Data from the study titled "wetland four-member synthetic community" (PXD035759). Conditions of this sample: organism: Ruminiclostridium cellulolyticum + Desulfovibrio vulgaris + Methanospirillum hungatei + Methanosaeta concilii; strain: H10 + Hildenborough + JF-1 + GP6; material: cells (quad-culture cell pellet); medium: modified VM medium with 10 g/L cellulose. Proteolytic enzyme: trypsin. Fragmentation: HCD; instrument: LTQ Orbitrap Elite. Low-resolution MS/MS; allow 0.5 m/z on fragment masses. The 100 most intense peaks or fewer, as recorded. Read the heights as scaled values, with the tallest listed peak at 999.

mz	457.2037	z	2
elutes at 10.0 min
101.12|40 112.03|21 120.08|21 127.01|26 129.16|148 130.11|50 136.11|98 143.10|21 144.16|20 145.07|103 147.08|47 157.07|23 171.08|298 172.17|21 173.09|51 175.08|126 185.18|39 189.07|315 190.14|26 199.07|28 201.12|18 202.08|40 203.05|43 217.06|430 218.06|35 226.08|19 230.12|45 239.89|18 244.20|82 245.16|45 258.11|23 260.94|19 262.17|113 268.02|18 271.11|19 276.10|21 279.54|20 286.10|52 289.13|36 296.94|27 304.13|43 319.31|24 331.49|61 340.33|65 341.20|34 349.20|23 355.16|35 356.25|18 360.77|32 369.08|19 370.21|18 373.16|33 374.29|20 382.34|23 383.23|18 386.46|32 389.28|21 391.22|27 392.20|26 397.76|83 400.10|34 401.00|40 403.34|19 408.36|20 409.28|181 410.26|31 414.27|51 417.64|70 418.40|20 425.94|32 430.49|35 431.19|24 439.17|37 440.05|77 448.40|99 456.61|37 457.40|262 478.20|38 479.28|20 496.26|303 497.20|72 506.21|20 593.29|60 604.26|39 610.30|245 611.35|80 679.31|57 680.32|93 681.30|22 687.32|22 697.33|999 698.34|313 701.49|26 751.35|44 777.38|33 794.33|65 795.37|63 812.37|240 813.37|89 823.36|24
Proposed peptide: TDSNSFSR
Probability correct: 0.99
Modifications: none; Molecular formula: C36H56N12O16; Theoretical neutral mass: 912.3937 Da; Matched intensity: 59%; Bond coverage: 7 of 7; Taxon: Ruminiclostridium cellulolyticum; Order taken from the database: none
Matched peaks: 120.08 imm(F), 157.07 y1-H2O, 175.08 y1, 189.07 a2, 199.07 b2-H2O, 217.06 b2, 244.20 y2-H2O, 262.17 y2, 276.10 a3, 286.10 b3-H2O, 304.13 b3, 391.22 y3-H2O, 397.76 y7-H2O^2, 409.28 y3, 410.26 y3 iso1, 448.40 precursor-H2O^2, 478.20 y4-H2O, 496.26 y4, 497.20 y4 iso1, 593.29 y5-NH3, 610.30 y5, 611.35 y5 iso1, 679.31 y6-H2O, 680.32 y6-NH3, 681.30 y6-NH3 iso1, 697.33 y6, 698.34 y6 iso1, 794.33 y7-H2O, 812.37 y7, 813.37 y7 iso1